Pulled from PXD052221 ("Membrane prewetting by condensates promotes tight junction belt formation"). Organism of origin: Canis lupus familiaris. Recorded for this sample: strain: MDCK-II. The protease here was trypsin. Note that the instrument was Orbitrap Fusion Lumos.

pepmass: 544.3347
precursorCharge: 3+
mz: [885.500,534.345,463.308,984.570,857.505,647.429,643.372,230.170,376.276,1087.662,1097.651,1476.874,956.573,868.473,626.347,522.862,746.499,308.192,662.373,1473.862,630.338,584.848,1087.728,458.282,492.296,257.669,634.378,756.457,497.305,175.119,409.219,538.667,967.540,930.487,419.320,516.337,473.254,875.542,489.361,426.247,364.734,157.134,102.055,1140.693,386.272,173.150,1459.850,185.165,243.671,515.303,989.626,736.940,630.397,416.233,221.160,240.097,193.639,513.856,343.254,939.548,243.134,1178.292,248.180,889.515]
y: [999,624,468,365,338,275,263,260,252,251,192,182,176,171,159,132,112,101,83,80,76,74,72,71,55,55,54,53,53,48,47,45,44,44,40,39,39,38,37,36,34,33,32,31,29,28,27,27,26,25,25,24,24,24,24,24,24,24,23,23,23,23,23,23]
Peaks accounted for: 376.276 [y1 +K(tmt)]; 463.308 [y2 +S]; 534.345 [y3 +A]; 647.429 [y4 +L]; 746.499 [y5 +V]; 875.542 [y6 +E]; 386.272 [b1 +(tmt)-R]; 193.639 [b1^2]; 257.669 [b2^2 +Q]; 643.372 [b3 +E]; 756.457 [b4 +L]; 885.500 [b5 +E]; 984.570 [b6 +V]; 1097.651 [b7 +L]; 584.848 [b8^2 +A]; 516.337 [y3-H2O]; 630.397 [y4-NH3]; 497.305 [b2-NH3]; 626.347 [b3-NH3]; 868.473 [b5-NH3]; 967.540 [b6-NH3]; 857.505 [a5]; 956.573 [a6]; 243.134 [internal EL]; 102.055 [immonium E]; 230.170 [intact tag]
Top candidate: (tmt)-RQELEVLASK(tmt) - 0.99
Formula: C66[13C]8H129N17[15N]2O21; Calculated mass: 1629.9820 Da; Precursor error: +0.2 ppm; Neutral mass: 1629.982 Da